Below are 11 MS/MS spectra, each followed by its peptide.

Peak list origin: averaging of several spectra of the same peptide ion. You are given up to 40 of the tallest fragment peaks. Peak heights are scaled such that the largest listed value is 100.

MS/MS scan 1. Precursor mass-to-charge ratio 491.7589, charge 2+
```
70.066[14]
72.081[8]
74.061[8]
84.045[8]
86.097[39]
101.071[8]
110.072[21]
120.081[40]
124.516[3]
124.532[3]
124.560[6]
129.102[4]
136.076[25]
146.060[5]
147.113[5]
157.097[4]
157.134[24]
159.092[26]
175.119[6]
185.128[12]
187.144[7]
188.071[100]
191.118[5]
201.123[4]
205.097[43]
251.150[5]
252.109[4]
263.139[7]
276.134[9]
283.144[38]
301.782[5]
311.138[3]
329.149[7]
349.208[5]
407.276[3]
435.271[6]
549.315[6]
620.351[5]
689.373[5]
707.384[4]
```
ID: AILHNASAW
Reliability: very high
Theoretical neutral mass: 981.5032 Da
Peak annotations:
205.097: y1
276.134: y2
185.128: b2
435.271: b4
549.315: b5
620.351: b6
707.384: b7
689.373: b7-H2O
157.134: a2
407.276: a4
86.097: Imm-L/I
110.072: Imm-H
159.092: Imm-W

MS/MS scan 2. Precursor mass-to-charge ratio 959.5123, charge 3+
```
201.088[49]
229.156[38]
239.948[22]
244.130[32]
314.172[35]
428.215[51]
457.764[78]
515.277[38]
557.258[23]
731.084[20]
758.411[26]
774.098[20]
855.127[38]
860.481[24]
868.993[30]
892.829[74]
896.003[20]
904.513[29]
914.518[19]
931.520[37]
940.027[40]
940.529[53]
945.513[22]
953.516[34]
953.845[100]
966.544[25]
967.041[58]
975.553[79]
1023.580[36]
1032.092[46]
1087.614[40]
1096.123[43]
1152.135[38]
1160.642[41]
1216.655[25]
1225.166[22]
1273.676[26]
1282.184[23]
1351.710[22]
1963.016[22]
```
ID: AEINEEQLAAAPVIIREDREAQLAAR
Reliability: very high
Theoretical neutral mass: 2875.5152 Da
Peak annotations:
758.411: y7
914.518: y8
457.764: y8++
515.277: y9++
868.993: y15++
904.513: y16++
940.027: y17++
975.553: y18++
1032.092: y19++
1096.123: y20++
1160.642: y21++
1225.166: y22++
1282.184: y23++
855.127: y23+++
892.829: y24+++
201.088: b2
314.172: b3
428.215: b4
557.258: b5
1963.016: b18
1351.710: b25++
860.481: y15-NH3++
896.003: y16-NH3++
931.520: y17-NH3++
966.544: y18-H2O++
967.041: y18-NH3++
1023.580: y19-NH3++
1087.614: y20-NH3++
1152.135: y21-NH3++
1216.655: y22-NH3++
1273.676: y23-NH3++
953.516: precursor-H2O+++
953.845: precursor-NH3+++
940.529: y17++ 13C

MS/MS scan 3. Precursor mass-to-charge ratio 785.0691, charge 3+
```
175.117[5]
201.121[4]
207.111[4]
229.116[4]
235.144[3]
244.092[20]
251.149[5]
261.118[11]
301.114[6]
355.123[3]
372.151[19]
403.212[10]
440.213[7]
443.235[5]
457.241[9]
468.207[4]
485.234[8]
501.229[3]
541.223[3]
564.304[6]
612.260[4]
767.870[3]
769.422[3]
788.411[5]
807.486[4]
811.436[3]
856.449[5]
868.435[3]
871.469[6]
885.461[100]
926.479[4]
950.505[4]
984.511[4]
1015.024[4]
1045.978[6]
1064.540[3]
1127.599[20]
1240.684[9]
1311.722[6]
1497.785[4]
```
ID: AGDQIQSGVDAAIKPGNTLPMRN
Reliability: high
Theoretical neutral mass: 2352.1856 Da
Peak annotations:
1127.599: y10
564.304: y10++
1240.684: y11
1311.722: y12
1497.785: y14
244.092: b3
372.151: b4
485.234: b5
926.479: y18-NH3++
355.123: b4-NH3
468.207: b5-NH3
457.241: a5
301.114: GDQ internal
443.235: TLPM internal

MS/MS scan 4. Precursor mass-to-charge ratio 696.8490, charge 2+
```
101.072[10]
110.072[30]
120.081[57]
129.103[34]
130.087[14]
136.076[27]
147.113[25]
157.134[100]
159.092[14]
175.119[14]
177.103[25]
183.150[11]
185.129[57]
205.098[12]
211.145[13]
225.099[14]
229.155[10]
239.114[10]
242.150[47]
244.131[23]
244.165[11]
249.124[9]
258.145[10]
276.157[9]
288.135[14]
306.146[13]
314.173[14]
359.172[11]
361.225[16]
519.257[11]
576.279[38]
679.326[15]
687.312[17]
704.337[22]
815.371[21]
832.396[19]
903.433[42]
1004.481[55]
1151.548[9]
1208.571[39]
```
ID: ALGFTAQQGGWEK
Reliability: very high
Theoretical neutral mass: 1391.6834 Da
Peak annotations:
147.113: y1
276.157: y2
519.257: y4
576.279: y5
704.337: y6
832.396: y7
903.433: y8
1004.481: y9
1151.548: y10
1208.571: y11
185.129: b2
242.150: b3
129.103: y1-H2O
130.087: y1-NH3
258.145: y2-H2O
687.312: y6-NH3
815.371: y7-NH3
157.134: a2
177.103: GF-CO internal
205.098: GF internal
249.124: FT internal
288.135: GFT-H2O internal
306.146: GFT internal
101.072: Imm-Q
120.081: Imm-F
159.092: Imm-W

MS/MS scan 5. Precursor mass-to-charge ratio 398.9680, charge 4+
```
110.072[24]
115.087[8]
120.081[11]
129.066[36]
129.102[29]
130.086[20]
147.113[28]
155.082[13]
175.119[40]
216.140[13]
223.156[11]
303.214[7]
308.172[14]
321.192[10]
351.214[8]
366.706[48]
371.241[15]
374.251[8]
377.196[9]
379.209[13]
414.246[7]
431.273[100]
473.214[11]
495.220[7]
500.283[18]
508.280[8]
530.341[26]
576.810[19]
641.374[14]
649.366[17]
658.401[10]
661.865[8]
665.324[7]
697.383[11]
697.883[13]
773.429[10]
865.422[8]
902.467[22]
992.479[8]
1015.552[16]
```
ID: AGAAGLHIEDQVGAKR
Reliability: very high
Theoretical neutral mass: 1591.8431 Da
Peak annotations:
175.119: y1
303.214: y2
374.251: y3
431.273: y4
216.140: y4++
530.341: y5
658.401: y6
773.429: y7
902.467: y8
1015.552: y9
508.280: y9++
576.810: y10++
661.865: y12++
697.383: y13++
129.066: b2
414.246: y4-NH3
641.374: y6-NH3
321.192: y6-NH3++
308.172: GLH internal
379.209: AGLH internal
495.220: HIED internal
110.072: Imm-H
697.883: y13++ 13C

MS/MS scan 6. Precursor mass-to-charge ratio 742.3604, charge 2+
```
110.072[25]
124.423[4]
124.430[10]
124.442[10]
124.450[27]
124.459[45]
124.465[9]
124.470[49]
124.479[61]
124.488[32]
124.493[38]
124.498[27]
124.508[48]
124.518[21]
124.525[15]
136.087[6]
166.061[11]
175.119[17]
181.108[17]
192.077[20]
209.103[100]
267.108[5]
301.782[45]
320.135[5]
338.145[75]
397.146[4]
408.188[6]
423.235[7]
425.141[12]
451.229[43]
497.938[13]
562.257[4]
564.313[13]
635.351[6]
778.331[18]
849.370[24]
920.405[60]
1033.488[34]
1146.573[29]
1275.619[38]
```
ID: AHELIAASEQSGDR
Reliability: very high
Theoretical neutral mass: 1482.7063 Da
Peak annotations:
175.119: y1
562.257: y5
778.331: y7
849.370: y8
920.405: y9
1033.488: y10
1146.573: y11
1275.619: y12
209.103: b2
338.145: b3
451.229: b4
564.313: b5
635.351: b6
320.135: b3-H2O
181.108: a2
423.235: a4
267.108: HE internal
110.072: Imm-H

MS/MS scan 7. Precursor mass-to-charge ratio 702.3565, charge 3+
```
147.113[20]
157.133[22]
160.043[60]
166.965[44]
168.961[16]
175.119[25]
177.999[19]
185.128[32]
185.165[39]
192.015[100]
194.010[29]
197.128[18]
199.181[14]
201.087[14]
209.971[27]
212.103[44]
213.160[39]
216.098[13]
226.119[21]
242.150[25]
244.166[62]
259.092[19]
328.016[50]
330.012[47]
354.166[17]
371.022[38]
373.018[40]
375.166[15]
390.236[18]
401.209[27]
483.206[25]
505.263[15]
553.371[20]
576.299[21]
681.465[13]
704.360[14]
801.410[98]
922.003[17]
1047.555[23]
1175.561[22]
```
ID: ALLSQFPTAPN(+0.98)YPQADGSVK
Reliability: high
Theoretical neutral mass: 2104.0477 Da
Peak annotations:
147.113: y1
390.236: y4
505.263: y5
576.299: y6
704.360: y7
801.410: y8
401.209: y8++
185.128: b2
157.133: a2

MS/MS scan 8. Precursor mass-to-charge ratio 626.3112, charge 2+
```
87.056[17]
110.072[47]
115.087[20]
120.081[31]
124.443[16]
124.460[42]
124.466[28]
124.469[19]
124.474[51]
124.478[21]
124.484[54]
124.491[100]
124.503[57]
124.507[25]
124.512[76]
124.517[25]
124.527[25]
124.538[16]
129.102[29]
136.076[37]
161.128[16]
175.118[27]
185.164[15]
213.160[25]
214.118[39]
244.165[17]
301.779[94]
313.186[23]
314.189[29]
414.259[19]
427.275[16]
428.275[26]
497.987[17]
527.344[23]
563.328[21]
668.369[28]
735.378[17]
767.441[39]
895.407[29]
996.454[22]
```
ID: AALTC(+57.02)GDGAFIR
Reliability: high
Theoretical neutral mass: 1250.6078 Da
Peak annotations:
175.118: y1
563.328: y5
735.378: y7
895.407: y8
996.454: y9
115.087: a2
120.081: Imm-F

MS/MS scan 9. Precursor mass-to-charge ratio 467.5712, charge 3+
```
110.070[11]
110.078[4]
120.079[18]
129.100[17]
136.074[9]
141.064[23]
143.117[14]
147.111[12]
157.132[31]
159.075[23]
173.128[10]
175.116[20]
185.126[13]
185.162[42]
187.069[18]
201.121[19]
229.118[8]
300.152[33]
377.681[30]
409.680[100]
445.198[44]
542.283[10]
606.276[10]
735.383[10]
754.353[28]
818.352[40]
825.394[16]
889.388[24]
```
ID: ADIVIAPDM(+15.99)HFR
Reliability: very high
Theoretical neutral mass: 1399.6918 Da
Peak annotations:
175.116: y1
606.276: y4
818.352: y6
409.680: y6++
889.388: y7
445.198: y7++
187.069: b2
300.152: b3
542.283: y4-CH4SO
754.353: y6-CH4SO
377.681: y6-CH4SO++
825.394: y7-CH4SO
159.075: a2
157.132: IA-CO internal
185.126: IA internal
201.121: DI-CO internal
229.118: DI internal
110.070: Imm-H
120.079: Imm-F

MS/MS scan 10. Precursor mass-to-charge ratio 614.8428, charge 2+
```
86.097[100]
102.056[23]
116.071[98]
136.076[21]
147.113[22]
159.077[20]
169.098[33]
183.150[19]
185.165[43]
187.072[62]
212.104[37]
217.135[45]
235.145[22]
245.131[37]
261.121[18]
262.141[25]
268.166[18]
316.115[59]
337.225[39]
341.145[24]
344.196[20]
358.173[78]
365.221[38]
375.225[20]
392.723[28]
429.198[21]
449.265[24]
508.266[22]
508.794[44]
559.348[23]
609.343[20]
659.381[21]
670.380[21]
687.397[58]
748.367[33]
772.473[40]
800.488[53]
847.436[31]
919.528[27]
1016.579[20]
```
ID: ADELIQALIDK
Reliability: very high
Theoretical neutral mass: 1227.6711 Da
Peak annotations:
147.113: y1
262.141: y2
375.225: y3
559.348: y5
687.397: y6
800.488: y7
187.072: b2
316.115: b3
429.198: b4
670.380: y6-NH3
159.077: a2
86.097: Imm-L/I
102.056: Imm-E

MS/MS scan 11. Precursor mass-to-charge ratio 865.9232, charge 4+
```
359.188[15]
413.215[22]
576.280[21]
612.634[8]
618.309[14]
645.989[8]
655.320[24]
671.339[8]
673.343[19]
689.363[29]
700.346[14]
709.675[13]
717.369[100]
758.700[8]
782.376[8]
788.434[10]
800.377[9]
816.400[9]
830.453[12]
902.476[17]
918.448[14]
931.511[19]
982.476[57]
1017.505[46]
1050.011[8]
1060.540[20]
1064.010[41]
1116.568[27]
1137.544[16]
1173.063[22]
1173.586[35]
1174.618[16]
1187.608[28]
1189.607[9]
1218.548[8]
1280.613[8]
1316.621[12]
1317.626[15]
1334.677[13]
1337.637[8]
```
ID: AEKKQWHETLHDQFGQYFAVDNVLYHEK
Reliability: high
Theoretical neutral mass: 3459.6636 Da
Peak annotations:
413.215: y3
576.280: y4
689.363: y5
788.434: y6
902.476: y7
1017.505: y8
1116.568: y9
1187.608: y10
1334.677: y11
816.400: b13++
918.448: b15++
612.634: b15+++
982.476: b16++
655.320: b16+++
1064.010: b17++
709.675: b17+++
1137.544: b18++
758.700: b18+++
1173.063: b19++
782.376: b19+++

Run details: The sample derives from Escherichia coli. MS/MS fragmentation: HCD.